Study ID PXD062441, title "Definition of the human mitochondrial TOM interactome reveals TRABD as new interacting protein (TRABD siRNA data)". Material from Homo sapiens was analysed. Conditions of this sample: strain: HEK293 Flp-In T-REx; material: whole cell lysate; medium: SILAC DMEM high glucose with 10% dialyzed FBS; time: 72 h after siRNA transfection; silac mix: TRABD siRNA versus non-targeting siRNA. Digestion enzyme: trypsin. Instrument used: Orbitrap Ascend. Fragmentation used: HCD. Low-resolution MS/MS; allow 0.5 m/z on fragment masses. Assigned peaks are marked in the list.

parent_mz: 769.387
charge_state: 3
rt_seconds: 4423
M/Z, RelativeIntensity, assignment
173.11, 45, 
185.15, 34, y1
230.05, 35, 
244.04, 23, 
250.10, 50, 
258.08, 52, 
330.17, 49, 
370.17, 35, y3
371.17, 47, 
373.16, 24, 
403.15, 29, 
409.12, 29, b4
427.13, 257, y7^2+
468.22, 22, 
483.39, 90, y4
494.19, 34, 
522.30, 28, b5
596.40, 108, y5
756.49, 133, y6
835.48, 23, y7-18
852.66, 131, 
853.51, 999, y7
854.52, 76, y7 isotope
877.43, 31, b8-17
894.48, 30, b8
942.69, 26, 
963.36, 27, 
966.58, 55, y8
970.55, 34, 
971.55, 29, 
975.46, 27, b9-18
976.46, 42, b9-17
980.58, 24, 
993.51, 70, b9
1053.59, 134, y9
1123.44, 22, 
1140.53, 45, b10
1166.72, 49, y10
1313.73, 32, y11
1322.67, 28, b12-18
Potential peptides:
* GMYGIENEVFLSLPC(+57.02)ILNAR(+10.01): almost certain
PTMs: carbamidomethylation on C15 and a heavy SILAC label on R20; Chemical formula: C96[13C]6H162N22[15N]4O30S2; Theoretical neutral mass: 2305.1474 Da; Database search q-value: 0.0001; Species: Homo sapiens; Observed mass: 2305.139 Da; Residues whose order the peaks leave open: G1-G4, E6-E8, N18-A19